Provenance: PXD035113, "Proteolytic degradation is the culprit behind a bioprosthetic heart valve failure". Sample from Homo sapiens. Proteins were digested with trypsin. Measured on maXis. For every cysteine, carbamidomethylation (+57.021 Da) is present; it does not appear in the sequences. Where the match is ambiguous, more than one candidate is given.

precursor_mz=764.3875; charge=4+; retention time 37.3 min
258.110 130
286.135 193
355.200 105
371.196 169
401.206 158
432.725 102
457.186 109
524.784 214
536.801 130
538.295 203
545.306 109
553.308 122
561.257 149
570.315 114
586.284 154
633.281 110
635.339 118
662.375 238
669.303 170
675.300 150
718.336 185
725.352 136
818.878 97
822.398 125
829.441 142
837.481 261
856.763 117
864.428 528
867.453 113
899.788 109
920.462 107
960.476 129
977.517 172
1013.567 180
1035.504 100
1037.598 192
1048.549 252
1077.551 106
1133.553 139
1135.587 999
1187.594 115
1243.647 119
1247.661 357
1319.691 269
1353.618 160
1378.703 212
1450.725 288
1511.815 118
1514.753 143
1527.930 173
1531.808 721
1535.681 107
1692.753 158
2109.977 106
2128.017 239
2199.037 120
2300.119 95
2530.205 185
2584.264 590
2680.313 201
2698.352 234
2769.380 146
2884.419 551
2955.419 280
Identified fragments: nothing assigned
Likeliest peptide: no peptide assigned
Precursor neutral mass: 3053.521 Da